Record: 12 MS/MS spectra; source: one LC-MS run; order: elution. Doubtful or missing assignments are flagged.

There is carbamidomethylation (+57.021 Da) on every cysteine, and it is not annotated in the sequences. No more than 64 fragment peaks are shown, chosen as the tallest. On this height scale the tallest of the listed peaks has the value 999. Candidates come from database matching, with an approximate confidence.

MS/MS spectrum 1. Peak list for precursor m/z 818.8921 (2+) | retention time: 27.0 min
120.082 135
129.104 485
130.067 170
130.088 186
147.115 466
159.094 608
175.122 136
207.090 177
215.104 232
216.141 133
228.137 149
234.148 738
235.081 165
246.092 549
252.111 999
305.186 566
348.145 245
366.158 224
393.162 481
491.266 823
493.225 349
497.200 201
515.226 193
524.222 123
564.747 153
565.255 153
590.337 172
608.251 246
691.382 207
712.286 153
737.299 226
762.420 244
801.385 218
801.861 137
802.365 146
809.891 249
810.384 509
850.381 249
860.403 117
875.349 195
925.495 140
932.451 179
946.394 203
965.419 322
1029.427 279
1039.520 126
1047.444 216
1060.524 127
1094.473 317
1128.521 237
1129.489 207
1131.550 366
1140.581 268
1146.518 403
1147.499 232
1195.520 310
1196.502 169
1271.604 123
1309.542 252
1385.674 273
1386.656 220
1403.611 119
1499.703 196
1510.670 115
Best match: HNNMTNYATVWASK
Assignment confidence: almost certain
Alternative assignments: -
Intensity explained: 67% | Measured neutral mass: 1635.770 Da | Order not fixed by the main ion series: none
Annotation: 147.12 -> y1 | 234.15 -> y2 | 305.19 -> y3 | 491.27 -> y4 | 590.34 -> y5 | 691.38 -> y6 | 762.42 -> y7 | 925.50 -> y8 | 1039.52 -> y9 | 1140.58 -> y10 | 1271.60 -> y11 | 1385.67 -> y12 | 1499.70 -> y13 | 252.11 -> b2 | 366.16 -> b3 | 497.20 -> b4 | 712.29 -> b6 | 875.35 -> b7 | 946.39 -> b8 | 1047.44 -> b9 | 524.22 -> b9 2+ | 1146.52 -> b10 | 1403.61 -> b12 | 129.10 -> y1-H2O | 130.09 -> y1-NH3 | 216.14 -> y2-H2O | 235.08 -> b2-NH3 | 348.15 -> b3-H2O | 1029.43 -> b9-H2O | 515.23 -> b9-H2O 2+ | 1128.52 -> b10-H2O | 1129.49 -> b10-NH3 | 564.75 -> b10-H2O 2+ | 565.26 -> b10-NH3 2+ | 809.89 -> parent-H2O 2+ | 810.38 -> parent-NH3 2+ | 246.09 -> NM internal | 159.09 -> Imm-W

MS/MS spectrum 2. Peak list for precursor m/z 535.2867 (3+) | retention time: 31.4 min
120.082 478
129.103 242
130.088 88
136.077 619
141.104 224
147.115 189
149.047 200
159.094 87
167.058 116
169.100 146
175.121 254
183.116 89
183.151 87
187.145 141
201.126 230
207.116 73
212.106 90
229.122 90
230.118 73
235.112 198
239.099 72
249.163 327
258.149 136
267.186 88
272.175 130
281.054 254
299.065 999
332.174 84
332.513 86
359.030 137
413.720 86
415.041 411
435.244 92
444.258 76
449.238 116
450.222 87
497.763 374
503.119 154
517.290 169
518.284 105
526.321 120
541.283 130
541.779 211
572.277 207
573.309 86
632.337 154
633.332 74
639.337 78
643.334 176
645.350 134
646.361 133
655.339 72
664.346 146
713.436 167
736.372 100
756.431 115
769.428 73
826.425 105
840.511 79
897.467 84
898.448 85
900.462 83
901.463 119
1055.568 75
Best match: YIGSQDALIAHYPR
Assignment confidence: highly likely
Alternative assignments: -
Intensity explained: 19% | Measured neutral mass: 1602.838 Da | Order not fixed by the main ion series: Y1-I2, G3-Q5, D6-L8, A10-H11
Annotation: 175.12 -> y1 | 272.18 -> y2 | 435.24 -> y3 | 643.33 -> y5 | 756.43 -> y6 | 1055.57 -> y9 | 664.35 -> y12 2+ | 655.34 -> y12-H2O 2+ | 249.16 -> a2 | 136.08 -> Imm-Y

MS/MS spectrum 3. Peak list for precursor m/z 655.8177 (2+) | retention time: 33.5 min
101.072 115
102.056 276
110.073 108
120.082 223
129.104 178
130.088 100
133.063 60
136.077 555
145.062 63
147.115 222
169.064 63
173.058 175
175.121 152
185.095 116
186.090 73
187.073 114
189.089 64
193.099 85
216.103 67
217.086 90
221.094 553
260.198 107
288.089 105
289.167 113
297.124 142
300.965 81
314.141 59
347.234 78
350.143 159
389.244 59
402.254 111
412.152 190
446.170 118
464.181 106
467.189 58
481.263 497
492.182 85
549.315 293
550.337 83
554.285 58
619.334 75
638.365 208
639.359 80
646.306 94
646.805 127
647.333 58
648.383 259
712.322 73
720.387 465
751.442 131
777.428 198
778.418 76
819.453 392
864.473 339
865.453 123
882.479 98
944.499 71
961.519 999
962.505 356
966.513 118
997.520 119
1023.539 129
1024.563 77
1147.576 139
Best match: DGDGFVTTEELK
Assignment confidence: almost certain
Alternative assignments: -
Intensity explained: 28% | Measured neutral mass: 1309.621 Da | Order not fixed by the main ion series: D1-G2, T8-E9
Annotation: 147.12 -> y1 | 260.20 -> y2 | 389.24 -> y3 | 619.33 -> y5 | 720.39 -> y6 | 819.45 -> y7 | 966.51 -> y8 | 1023.54 -> y9 | 173.06 -> b2 | 288.09 -> b3 | 492.18 -> b5 | 129.10 -> y1-H2O | 130.09 -> y1-NH3 | 145.06 -> a2 | 464.18 -> a5 | 646.81 -> parent-H2O 2+ | 102.06 -> Imm-E | 120.08 -> Imm-F

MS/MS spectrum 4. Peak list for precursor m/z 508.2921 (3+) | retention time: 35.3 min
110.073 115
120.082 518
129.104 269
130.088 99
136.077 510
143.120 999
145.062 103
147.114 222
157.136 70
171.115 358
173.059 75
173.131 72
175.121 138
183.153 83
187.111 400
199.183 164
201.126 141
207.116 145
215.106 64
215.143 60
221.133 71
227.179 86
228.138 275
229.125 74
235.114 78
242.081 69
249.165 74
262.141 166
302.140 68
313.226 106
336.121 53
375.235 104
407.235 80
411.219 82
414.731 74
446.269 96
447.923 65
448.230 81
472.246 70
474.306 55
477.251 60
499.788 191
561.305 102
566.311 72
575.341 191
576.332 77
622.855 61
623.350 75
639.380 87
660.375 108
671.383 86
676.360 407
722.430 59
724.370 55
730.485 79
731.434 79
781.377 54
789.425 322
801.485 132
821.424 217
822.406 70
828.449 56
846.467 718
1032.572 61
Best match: FTNKPNVFTVVTR
Assignment confidence: more likely than not
Alternative assignments: -
Measured neutral mass: 1521.854 Da
Annotation: 175.12 -> y1 | 375.24 -> y3 | 474.31 -> y4 | 575.34 -> y5 | 722.43 -> y6 | 1032.57 -> y9 | 120.08 -> Imm-F

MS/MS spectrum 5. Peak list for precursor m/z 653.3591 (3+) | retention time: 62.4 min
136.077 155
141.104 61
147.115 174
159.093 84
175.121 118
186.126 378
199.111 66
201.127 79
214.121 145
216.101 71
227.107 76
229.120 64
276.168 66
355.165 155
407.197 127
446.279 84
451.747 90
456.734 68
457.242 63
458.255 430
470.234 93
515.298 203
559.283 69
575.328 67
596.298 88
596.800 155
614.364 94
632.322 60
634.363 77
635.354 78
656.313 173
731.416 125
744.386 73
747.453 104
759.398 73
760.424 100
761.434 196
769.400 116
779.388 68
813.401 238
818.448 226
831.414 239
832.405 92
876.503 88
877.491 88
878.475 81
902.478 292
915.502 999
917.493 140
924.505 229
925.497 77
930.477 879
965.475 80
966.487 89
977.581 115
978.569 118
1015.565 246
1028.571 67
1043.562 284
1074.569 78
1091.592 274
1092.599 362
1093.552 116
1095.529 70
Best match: SSSGRPTASVIPSGVEWIK
Assignment confidence: highly likely
Alternative assignments: -
Intensity explained: 49% | Measured neutral mass: 1957.055 Da | Order not fixed by the main ion series: S1-A8, G14-V15, W17-I18
Annotation: 147.12 -> y1 | 446.28 -> y3 | 575.33 -> y4 | 731.42 -> y6 | 818.45 -> y7 | 915.50 -> y8 | 458.26 -> y8 2+ | 1028.57 -> y9 | 744.39 -> b8 | 831.41 -> b9 | 930.48 -> b10 | 1043.56 -> b11 | 634.36 -> y12-H2O 2+ | 656.31 -> b7-NH3 | 813.40 -> b9-H2O | 407.20 -> b9-H2O 2+ | 456.73 -> b10-H2O 2+ | 902.48 -> a10 | 1015.57 -> a11 | 159.09 -> Imm-W

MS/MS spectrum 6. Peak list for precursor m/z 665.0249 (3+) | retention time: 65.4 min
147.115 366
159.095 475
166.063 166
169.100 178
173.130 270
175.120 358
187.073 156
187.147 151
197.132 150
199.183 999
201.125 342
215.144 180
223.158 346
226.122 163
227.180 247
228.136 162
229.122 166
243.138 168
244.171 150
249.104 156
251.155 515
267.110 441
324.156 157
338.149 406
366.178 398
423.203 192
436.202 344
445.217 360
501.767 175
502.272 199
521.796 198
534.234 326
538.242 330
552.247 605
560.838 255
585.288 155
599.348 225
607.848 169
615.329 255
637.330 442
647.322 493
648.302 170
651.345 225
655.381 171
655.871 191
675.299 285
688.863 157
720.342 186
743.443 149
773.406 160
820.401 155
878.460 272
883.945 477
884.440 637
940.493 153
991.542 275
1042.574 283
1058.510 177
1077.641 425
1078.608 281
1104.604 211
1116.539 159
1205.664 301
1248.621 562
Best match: HIDGDHLTLLNVYHAFK
Assignment confidence: almost certain
Alternative assignments: -
Intensity explained: 28% | Measured neutral mass: 1992.053 Da | Order not fixed by the main ion series: H1-I2, D5-H6, V12-Y13, H14-F16
Annotation: 147.12 -> y1 | 502.27 -> y4 | 878.46 -> y7 | 991.54 -> y8 | 1104.60 -> y9 | 1205.66 -> y10 | 251.16 -> b2 | 366.18 -> b3 | 423.20 -> b4 | 675.30 -> b6 | 338.15 -> b6 2+ | 445.22 -> b8 2+ | 501.77 -> b9 2+ | 615.33 -> b11 2+ | 648.30 -> y5-NH3 | 436.20 -> b8-H2O 2+ | 223.16 -> a2

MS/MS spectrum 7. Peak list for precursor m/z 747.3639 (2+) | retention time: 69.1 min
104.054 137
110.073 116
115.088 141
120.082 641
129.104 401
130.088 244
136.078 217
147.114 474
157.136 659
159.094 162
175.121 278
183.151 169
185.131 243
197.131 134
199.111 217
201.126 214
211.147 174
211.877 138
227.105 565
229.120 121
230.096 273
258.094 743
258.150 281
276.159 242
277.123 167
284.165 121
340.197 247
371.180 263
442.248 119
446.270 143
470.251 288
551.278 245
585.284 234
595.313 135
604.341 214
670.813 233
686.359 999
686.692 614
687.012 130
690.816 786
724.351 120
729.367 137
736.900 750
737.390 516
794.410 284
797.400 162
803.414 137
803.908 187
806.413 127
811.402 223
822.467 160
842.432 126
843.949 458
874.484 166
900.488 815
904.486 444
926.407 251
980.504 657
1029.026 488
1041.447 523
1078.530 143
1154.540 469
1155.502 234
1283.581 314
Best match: IPEIDDSEFCIR
Assignment confidence: almost certain
Alternative assignments: -
Intensity explained: 22% | Measured neutral mass: 1492.713 Da | Order not fixed by the main ion series: F9-I11
Annotation: 175.12 -> y1 | 595.31 -> y4 | 724.35 -> y5 | 811.40 -> y6 | 926.41 -> y7 | 1041.45 -> y8 | 1154.54 -> y9 | 1283.58 -> y10 | 690.82 -> y11 2+ | 211.15 -> b2 | 340.20 -> b3 | 183.15 -> a2 | 120.08 -> Imm-F

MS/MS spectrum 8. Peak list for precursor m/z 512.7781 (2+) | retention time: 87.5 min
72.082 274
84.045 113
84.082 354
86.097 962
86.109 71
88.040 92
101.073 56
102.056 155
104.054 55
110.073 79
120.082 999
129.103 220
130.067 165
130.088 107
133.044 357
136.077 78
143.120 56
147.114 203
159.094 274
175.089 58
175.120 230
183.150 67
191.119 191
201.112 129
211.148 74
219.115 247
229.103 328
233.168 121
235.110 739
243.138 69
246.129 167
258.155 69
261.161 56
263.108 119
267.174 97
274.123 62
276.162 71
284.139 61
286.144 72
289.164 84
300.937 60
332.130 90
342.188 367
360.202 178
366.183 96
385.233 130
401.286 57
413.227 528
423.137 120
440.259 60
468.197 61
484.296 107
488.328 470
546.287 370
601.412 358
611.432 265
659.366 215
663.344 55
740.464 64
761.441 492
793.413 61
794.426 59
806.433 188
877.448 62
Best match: FAFLWAGGR
Assignment confidence: almost certain
Alternative assignments: -
Intensity explained: 36% | Measured neutral mass: 1023.542 Da | Order not fixed by the main ion series: F1-A2
Annotation: 175.12 -> y1 | 289.16 -> y3 | 360.20 -> y4 | 546.29 -> y5 | 659.37 -> y6 | 806.43 -> y7 | 219.12 -> b2 | 366.18 -> b3 | 793.41 -> b7 | 342.19 -> y4-H2O | 191.12 -> a2 | 86.10 -> Imm-L/I | 120.08 -> Imm-F | 159.09 -> Imm-W

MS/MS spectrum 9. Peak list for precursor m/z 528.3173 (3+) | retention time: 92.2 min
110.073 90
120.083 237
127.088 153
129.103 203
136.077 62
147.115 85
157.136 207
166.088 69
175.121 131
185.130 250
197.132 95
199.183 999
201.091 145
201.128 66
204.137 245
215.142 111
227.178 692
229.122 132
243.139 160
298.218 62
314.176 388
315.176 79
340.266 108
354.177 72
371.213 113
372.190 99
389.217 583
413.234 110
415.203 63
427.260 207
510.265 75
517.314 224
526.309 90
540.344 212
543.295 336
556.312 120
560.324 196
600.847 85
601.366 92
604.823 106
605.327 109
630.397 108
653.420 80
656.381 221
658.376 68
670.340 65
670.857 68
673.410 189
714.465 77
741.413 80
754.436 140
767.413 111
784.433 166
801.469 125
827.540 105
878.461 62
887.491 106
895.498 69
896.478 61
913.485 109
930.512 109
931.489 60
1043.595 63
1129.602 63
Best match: ILLAELEQLK(carb)GQGK
Assignment confidence: highly likely
Alternative assignments: -
Intensity explained: 65% | Measured neutral mass: 1581.930 Da | Order not fixed by the main ion series: A4-E5, G11-Q12
Annotation: 147.12 -> y1 | 204.14 -> y2 | 389.22 -> y4 | 560.32 -> y5 | 673.41 -> y6 | 801.47 -> y7 | 930.51 -> y8 | 1043.60 -> y9 | 227.18 -> b2 | 340.27 -> b3 | 540.34 -> b5 | 653.42 -> b6 | 129.10 -> y1-H2O | 315.18 -> y3-NH3 | 372.19 -> y4-NH3 | 543.30 -> y5-NH3 | 656.38 -> y6-NH3 | 784.43 -> y7-NH3 | 913.49 -> y8-NH3 | 199.18 -> a2 | 157.14 -> LA-CO internal | 185.13 -> LA internal | 201.09 -> AE internal | 215.14 -> EL-CO internal | 243.14 -> EL internal | 298.22 -> LLA internal | 314.18 -> LAE internal | 427.26 -> LLAE internal

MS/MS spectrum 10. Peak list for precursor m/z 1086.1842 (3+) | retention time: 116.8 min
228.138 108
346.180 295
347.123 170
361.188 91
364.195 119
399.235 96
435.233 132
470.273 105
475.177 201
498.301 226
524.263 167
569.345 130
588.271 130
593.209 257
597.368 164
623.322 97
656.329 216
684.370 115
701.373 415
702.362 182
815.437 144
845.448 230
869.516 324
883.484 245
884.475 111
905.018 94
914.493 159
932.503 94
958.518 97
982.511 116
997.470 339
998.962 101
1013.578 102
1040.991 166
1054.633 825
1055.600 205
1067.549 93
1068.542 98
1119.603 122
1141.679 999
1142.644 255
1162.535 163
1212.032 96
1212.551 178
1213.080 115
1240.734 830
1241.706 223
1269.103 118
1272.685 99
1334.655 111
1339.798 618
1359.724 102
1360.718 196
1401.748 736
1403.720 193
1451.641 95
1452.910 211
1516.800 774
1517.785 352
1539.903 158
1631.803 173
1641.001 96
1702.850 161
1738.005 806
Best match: WCQLMLVDQSPGCYDPGQHVFLVYGER as its M+2 isotope
Assignment confidence: highly likely
Alternative assignments: -
Intensity explained: 24% | Measured neutral mass: 3255.531 Da (M+2 peak) | Order not fixed by the main ion series: W1-C2, M5-V7, D8-Q9, P11-Y14, P16-Q18, H19-V20, F21-L22, V23-Y24, G25-R27
Annotation: 361.19 -> y3 | 623.32 -> y5 | 883.48 -> y7 | 1119.60 -> y9 | 1401.75 -> y12 | 701.37 -> y12 2+ | 1516.80 -> y13 | 997.47 -> y17 2+ | 1040.99 -> y18 2+ | 1162.54 -> y20 2+ | 347.12 -> b2 | 475.18 -> b3 | 588.27 -> b4

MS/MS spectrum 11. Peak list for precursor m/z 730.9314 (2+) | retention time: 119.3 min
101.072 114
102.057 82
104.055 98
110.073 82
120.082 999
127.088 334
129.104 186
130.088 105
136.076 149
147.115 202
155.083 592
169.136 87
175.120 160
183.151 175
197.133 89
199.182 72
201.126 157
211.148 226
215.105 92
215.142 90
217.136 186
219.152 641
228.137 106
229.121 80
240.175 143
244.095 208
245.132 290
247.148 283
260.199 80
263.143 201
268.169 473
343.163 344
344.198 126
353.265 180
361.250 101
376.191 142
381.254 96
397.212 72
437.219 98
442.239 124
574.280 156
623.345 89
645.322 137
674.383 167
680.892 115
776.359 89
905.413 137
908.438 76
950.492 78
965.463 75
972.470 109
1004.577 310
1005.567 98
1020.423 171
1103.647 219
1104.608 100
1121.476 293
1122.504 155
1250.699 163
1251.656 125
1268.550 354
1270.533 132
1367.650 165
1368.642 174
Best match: IPFVSTDIINTLK
Assignment confidence: almost certain
Alternative assignments: -
Intensity explained: 25% | Measured neutral mass: 1459.848 Da | Order not fixed by the main ion series: S5-N10
Annotation: 147.12 -> y1 | 260.20 -> y2 | 361.25 -> y3 | 1004.58 -> y9 | 1103.65 -> y10 | 1250.70 -> y11 | 674.38 -> y12 2+ | 211.15 -> b2 | 129.10 -> y1-H2O | 130.09 -> y1-NH3 | 183.15 -> a2 | 120.08 -> Imm-F

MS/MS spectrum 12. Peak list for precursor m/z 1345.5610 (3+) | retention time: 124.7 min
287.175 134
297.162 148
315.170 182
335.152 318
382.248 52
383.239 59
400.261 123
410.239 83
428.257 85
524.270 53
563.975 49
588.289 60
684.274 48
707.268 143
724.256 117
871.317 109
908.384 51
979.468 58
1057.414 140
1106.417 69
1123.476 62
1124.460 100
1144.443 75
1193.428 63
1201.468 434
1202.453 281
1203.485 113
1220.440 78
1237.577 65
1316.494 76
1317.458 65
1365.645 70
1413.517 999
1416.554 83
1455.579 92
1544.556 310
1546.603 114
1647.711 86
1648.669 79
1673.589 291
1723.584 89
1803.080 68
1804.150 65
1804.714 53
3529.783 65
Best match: GGSLLCCESCPAAFHPDCLNIEMPDGSWFCNDCR as its M+2 isotope
Assignment confidence: about even
Alternative assignments: GGSLLCCESCPAAFHPDCLN(deam)IEMPDGSWFCNDCR as its M+1 isotope, less likely
Either deamidation, or the instrument picked a heavier isotope.
Measured neutral mass: 4033.661 Da (M+2 peak)
Annotation, taking the likeliest candidate: 335.15 -> y2 | 724.26 -> y5 | 871.32 -> y6 | 1057.41 -> y7 | 1144.44 -> y8 | 1201.47 -> y9 | 1316.49 -> y10 | 1413.52 -> y11 | 707.27 -> y11 2+ | 1544.56 -> y12 | 1673.59 -> y13 | 315.17 -> b4 | 428.26 -> b5 | 588.29 -> b6 | 1647.71 -> b15 | 1416.55 -> b25 2+ | 297.16 -> b4-H2O | 410.24 -> b5-H2O | 1106.42 -> b10-H2O | 1203.49 -> b11-H2O | 287.18 -> a4 | 400.26 -> a5 | 524.27 -> PAAFH internal

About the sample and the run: The material is from Homo sapiens. Human proximal tubular HK-2 cells were exposed to sodium oxalate (with sodium selenite also studied) to investigate oxalate-induced injury and ferroptosis by label-free proteomics. These runs hold untreated HK-2 cells and sodium oxalate-treated cells, three replicates each. Experimental condition: strain: HK-2; material: cells. Peptides were produced with trypsin as the protease. Instrument: Q Exactive (fragmentation by HCD).